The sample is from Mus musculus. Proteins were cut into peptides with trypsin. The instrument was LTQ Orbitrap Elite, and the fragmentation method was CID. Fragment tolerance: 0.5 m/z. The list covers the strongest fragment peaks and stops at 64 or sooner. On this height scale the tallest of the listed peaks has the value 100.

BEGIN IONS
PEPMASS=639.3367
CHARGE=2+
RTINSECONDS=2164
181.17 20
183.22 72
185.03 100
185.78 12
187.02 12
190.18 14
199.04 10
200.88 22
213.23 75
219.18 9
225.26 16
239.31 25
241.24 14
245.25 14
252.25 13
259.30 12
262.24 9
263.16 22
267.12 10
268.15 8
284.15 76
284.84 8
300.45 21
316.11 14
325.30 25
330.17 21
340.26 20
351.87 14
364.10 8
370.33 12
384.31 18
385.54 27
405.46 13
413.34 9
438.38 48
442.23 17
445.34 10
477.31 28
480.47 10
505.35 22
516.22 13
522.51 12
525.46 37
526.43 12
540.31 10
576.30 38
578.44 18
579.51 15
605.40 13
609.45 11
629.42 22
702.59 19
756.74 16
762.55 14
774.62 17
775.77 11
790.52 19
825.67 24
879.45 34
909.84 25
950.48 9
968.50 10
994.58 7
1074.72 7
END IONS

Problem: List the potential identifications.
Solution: VLAEYPTELDK
Reliability: 95%
Lower-ranked matches: -

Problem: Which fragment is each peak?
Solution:
| m/z | ion |
|---|---|
| 262.24 | y2 |
| 605.40 | y5 |
| 702.59 | y6 |
| 351.87 | y6++ |
| 994.58 | y8 |
| 213.23 | b2 |
| 284.15 | b3 |
| 413.34 | b4 |
| 576.30 | b5 |
| 774.62 | b7 |
| 185.03 | a2 |
| 775.77 | b7 iso1 |

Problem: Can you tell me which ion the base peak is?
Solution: Identity of m/z 185.03: a2 - the first 2 residues (VL), charge 1+, minus CO.

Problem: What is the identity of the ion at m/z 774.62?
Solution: The ion observed at m/z 774.62 is b7. It represents the first 7 residues (VLAEYPT), charge 1+.